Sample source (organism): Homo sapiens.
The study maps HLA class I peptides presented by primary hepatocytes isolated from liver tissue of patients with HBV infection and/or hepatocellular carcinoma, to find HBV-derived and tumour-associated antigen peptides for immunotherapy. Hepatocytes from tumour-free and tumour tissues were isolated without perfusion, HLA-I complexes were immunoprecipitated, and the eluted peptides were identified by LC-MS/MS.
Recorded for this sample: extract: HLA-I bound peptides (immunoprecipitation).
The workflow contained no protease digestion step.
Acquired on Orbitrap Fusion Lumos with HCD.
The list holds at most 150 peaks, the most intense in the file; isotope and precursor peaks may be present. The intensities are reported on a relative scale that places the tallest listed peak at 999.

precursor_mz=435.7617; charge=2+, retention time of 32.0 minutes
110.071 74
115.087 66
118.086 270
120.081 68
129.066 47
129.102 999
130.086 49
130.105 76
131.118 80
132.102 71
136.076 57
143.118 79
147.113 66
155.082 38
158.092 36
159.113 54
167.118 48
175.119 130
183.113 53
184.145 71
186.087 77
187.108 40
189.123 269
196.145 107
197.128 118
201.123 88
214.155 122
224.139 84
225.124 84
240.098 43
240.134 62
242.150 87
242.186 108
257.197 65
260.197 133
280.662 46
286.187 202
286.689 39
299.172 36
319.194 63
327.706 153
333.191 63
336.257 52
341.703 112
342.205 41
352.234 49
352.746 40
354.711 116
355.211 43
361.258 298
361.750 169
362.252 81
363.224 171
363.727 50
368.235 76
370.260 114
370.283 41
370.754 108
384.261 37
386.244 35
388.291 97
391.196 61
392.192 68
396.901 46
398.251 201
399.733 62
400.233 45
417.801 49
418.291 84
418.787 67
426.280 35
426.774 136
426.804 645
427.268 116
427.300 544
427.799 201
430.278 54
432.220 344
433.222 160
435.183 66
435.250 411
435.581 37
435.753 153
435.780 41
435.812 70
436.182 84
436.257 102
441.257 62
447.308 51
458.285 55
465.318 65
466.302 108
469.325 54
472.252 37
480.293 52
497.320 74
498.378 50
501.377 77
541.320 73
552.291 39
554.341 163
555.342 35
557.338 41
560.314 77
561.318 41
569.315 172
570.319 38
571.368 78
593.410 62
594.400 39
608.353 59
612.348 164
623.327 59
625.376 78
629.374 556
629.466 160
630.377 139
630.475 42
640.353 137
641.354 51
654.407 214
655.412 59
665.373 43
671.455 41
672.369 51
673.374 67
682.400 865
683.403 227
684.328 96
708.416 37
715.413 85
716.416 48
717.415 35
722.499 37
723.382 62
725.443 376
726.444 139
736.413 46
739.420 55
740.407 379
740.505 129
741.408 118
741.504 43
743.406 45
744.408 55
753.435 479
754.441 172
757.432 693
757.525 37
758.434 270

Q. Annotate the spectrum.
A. 118.086 y1 +V | 189.123 y2 +A | 629.374 y6 | 757.432 y7 +Q | 242.150 b2 +IQ | 398.251 b3 +R | 497.320 b4 +V | 554.341 b5 +G | 682.400 b6 +Q | 341.703 b6^2 | 753.435 b7 +A | 299.172 y3-H2O | 612.348 y6-NH3 | 740.407 y7-NH3 | 224.139 b2-H2O | 225.124 b2-NH3 | 480.293 b4-NH3 | 665.373 b6-NH3 | 333.191 b6-NH3^2 | 736.413 b7-NH3 | 214.155 a2 | 370.260 a3 | 469.325 a4 | 654.407 a6 | 725.443 a7 | 441.257 int(QRVG) | 342.205 b6^2+i | 555.342 b5+i | 630.377 y6+i | 655.412 a6+i | 683.403 b6+i | 726.444 a7+i | 741.408 y7-NH3+i | 754.441 b7+i | 758.434 y7+i

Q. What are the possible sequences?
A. {"IQRVGQAV": "99%"}

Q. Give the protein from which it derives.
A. Alpha-catulin (CTNNAL1, Q9UBT7), residues 68 to 75.

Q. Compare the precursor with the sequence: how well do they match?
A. The m/z should be 435.7614 in theory, so the error is +0.6 ppm.